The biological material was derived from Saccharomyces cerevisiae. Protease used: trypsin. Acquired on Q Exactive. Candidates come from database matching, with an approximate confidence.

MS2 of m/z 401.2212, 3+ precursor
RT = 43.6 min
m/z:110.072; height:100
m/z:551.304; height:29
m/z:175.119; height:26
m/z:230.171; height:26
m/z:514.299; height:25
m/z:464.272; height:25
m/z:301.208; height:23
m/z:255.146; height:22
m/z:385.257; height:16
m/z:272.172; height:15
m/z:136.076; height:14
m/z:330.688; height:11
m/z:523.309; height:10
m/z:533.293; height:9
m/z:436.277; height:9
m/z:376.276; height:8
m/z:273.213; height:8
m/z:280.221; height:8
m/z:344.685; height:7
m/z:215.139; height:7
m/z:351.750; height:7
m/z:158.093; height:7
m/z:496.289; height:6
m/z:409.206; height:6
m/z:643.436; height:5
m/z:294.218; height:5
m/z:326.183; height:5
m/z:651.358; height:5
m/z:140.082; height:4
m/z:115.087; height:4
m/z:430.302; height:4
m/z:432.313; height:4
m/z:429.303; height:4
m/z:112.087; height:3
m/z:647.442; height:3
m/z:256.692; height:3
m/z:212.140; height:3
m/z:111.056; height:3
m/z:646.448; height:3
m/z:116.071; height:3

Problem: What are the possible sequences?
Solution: (tmt)-AYSHELPR
P(correct): 99%

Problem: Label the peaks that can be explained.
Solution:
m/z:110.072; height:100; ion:imm. H
m/z:551.304; height:29; ion:b3
m/z:175.119; height:26; ion:y1
m/z:230.171; height:26; ion:intact tag
m/z:514.299; height:25; ion:y4
m/z:464.272; height:25; ion:b2
m/z:301.208; height:23; ion:b1
m/z:255.146; height:22; ion:y2-17
m/z:385.257; height:16; ion:y3
m/z:272.172; height:15; ion:y2
m/z:136.076; height:14; ion:imm. Y
m/z:330.688; height:11; ion:?
m/z:523.309; height:10; ion:a3
m/z:533.293; height:9; ion:b3-18
m/z:436.277; height:9; ion:a2
m/z:376.276; height:8; ion:?
m/z:273.213; height:8; ion:a1
m/z:280.221; height:8; ion:?
m/z:344.685; height:7; ion:b4^2
m/z:215.139; height:7; ion:?
m/z:351.750; height:7; ion:?
m/z:158.093; height:7; ion:y1-17
m/z:496.289; height:6; ion:y4-18
m/z:409.206; height:6; ion:b5^2
m/z:643.436; height:5; ion:?
m/z:294.218; height:5; ion:?
m/z:326.183; height:5; ion:y5^2
m/z:651.358; height:5; ion:y5
m/z:140.082; height:4; ion:?
m/z:115.087; height:4; ion:?
m/z:430.302; height:4; ion:?
m/z:432.313; height:4; ion:?
m/z:429.303; height:4; ion:?
m/z:112.087; height:3; ion:imm. R-17
m/z:647.442; height:3; ion:?
m/z:256.692; height:3; ion:?
m/z:212.140; height:3; ion:?
m/z:111.056; height:3; ion:?
m/z:646.448; height:3; ion:?
m/z:116.071; height:3; ion:?

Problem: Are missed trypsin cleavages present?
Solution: No missed sites.

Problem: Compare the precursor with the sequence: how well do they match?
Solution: Computed m/z 401.2224, giving -3.0 ppm error.

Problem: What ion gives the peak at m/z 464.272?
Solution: The peak at m/z 464.272 is the ion b2, which here means the first 2 residues (AY), charge 1+.

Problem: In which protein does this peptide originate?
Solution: Large ribosomal subunit protein uL18 (RPL5, P26321), residues 78 to 85.